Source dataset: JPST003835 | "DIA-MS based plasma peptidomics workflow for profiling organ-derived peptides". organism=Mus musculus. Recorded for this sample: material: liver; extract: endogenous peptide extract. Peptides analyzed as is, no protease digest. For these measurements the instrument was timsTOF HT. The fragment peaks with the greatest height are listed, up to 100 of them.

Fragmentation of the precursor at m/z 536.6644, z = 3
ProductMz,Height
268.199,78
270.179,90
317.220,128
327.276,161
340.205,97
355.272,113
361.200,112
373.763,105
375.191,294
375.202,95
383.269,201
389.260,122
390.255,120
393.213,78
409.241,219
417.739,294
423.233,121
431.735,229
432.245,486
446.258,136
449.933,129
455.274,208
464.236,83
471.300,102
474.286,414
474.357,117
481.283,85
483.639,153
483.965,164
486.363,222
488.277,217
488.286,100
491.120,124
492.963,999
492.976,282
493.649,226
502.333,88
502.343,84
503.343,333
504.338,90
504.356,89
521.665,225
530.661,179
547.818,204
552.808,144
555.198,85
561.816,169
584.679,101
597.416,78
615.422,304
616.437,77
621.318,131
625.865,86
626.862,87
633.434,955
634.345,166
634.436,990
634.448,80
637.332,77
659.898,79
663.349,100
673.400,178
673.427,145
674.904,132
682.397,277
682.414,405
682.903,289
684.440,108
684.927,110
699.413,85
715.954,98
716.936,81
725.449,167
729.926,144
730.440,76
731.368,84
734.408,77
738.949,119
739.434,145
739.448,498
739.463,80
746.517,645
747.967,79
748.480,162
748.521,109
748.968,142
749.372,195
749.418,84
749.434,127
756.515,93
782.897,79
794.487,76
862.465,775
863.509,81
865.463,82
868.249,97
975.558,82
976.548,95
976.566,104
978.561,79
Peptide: (ac)-AKKTYDLLFKLLL (0.99)
Molecular formula: C79H130N16O19
Theoretical neutral mass: 1606.9698 Da
Mass error: +1.0 ppm
Intensity explained: 37%
Cleavages seen: 10 of 12
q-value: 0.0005
Protein match: Ras-related protein Rab-10 (Rab10, P61027)
Organism: Mus musculus
Labelled peaks:
y5++	317.220
internal-KLL	355.272
y6++	373.763
b6++	375.191
internal-KTY-H2O	375.202
internal-KTY	393.213
b7++	431.735
b4	471.300
y4	486.363
b8++	488.277
parent-H2O+++	530.661
b9-H2O++	552.808
b9++	561.816
b10++	625.865
y5	633.434
b5	634.345
b11-H2O++	673.400
y11-H2O++	674.904
b11++	682.397
b11++ isotope	682.903
b12-H2O++	729.926
b12-NH3++	730.440
b6-H2O	731.368
b12++	738.949
y12-NH3++	739.448
y6	746.517
y12++	747.967
b6	749.372
b7	862.465
b8	975.558